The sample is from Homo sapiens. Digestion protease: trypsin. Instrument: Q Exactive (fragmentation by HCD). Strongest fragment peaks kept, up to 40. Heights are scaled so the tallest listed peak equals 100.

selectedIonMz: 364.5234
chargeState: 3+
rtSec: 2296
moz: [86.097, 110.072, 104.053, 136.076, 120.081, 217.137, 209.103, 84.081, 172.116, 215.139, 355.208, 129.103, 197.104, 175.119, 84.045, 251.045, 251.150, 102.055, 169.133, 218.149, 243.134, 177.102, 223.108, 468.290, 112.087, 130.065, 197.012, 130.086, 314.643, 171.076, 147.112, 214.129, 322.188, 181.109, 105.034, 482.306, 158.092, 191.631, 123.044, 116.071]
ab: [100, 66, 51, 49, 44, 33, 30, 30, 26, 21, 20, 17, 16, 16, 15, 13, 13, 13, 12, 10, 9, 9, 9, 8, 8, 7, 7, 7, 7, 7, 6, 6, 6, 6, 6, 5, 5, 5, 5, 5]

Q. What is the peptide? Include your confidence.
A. MLESYLHAK
Assignment confidence: firm, 98%
Alternatives: nothing close

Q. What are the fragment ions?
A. 84.045 [E-H2O immonium] | 84.081 [K-NH3 immonium] | 86.097 [L/I immonium] | 102.055 [E immonium] | 104.053 [M immonium] | 110.072 [H immonium] | 129.103 [y1-H2O] | 130.086 [y1-NH3] | 136.076 [Y immonium] | 147.112 [y1] | 181.109 [int(HA-CO)] | 209.103 [int(HA)] | 215.139 [int(LE-CO)] | 217.137 [a2] | 218.149 [y2] | 243.134 [int(LE)] | 251.150 [int(LH)] | 322.188 [int(LHA)] | 355.208 [y3] | 468.290 [y4]

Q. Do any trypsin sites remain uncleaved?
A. Zero.

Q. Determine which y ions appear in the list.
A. y1, y2, y3 and y4.